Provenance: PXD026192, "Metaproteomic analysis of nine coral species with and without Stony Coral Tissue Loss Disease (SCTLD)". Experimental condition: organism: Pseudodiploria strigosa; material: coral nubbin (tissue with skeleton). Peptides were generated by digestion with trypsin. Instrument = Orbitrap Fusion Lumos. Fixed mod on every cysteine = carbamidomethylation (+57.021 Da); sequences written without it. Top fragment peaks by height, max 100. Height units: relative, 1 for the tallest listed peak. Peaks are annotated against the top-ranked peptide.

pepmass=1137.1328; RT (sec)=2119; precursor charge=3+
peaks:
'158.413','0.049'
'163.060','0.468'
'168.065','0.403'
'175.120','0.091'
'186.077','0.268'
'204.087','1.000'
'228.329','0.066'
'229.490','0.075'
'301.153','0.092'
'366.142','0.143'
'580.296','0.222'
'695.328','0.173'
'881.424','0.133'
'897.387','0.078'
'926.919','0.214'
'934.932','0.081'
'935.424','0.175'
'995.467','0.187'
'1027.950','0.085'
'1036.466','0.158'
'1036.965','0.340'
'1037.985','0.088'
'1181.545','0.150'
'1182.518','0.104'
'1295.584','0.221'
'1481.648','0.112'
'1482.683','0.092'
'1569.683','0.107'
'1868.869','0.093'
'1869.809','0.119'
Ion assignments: y1 +R at 175.120, y5 at 580.296, y6 +D at 695.328, y8 +SV at 881.424, y9 +N at 995.467, y10 +W at 1181.545, y11 +N at 1295.584, y12 +W at 1481.648, b3 +SNV at 301.153, HexNAc-2H2O at 168.065, HexNAc-H2O at 186.077, HexNAc at 204.087, HexHexNAc at 366.142, Y0++ at 934.932, Y1++ at 1036.466, Y0 at 1868.869, Y1++ 13C at 1036.965
Candidates:
* SN(HexNAc2Hex7)VSWNWNSVDNGPHR: 90%
Theoretical neutral mass: 3408.3635 Da
Error: +3.8 ppm
Share of listed intensity explained: 69%
Precursor neutral mass: 3408.377 Da